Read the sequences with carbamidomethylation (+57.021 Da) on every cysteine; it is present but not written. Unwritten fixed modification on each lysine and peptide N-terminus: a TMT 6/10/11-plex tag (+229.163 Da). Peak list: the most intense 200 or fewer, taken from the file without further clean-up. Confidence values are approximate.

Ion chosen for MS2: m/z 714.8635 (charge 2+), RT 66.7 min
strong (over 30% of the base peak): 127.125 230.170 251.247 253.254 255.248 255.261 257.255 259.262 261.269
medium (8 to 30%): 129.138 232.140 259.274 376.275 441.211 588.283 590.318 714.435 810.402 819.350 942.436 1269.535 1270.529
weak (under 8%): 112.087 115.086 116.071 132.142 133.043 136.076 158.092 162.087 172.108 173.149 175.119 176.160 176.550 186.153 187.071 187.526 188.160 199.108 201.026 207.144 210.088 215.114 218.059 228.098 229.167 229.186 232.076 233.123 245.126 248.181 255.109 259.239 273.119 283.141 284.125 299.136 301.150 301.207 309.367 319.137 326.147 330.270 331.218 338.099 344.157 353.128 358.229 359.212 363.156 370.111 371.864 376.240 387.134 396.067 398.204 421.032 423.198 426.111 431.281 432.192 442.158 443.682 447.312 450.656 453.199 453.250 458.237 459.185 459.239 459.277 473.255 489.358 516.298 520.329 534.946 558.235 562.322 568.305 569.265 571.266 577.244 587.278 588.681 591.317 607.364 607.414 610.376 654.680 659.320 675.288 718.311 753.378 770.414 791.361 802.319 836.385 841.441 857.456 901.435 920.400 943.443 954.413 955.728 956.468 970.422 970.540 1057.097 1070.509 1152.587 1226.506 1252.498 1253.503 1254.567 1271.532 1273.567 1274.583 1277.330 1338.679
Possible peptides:
1) ENDACYAK	0.90
Modified residues: only the fixed ones
Mass error: +0.3 ppm
Backbone bonds with an ion: 7 of 7
Source protein: thioredoxin-disulfide reductase (NADPH) (MGAL_10B081828, A0A8B6BUY9)
Position in protein: 518-525
Residues whose order the peaks leave open: none
Peak identities: 376.275 y1 | 447.312 y2 | 610.376 y3 | 841.441 y5 | 956.468 y6 | 1070.509 y7 | 359.212 b1 | 473.255 b2 | 588.283 b3 | 659.320 b4 | 819.350 b5 | 753.378 y4-17 | 802.319 b5-17 | 331.218 a1 | 133.043 imm. C(cam) | 136.076 imm. Y | 230.170 whole tag | 127.125 reporter ion | 129.138 reporter ion

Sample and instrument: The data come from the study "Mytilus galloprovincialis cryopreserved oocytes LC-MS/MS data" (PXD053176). Biological source: Mytilus galloprovincialis. Sample details: material: oocytes; multiplexed conditions: seawater control, DMSO 1.5 M, ethylene glycol 1.5 M, each cryoprotectant with flash freezing or monitored slow freezing; fraction: 2. The proteins had been digested by trypsin. The mass spectrometer used for acquisition was LTQ Orbitrap Elite.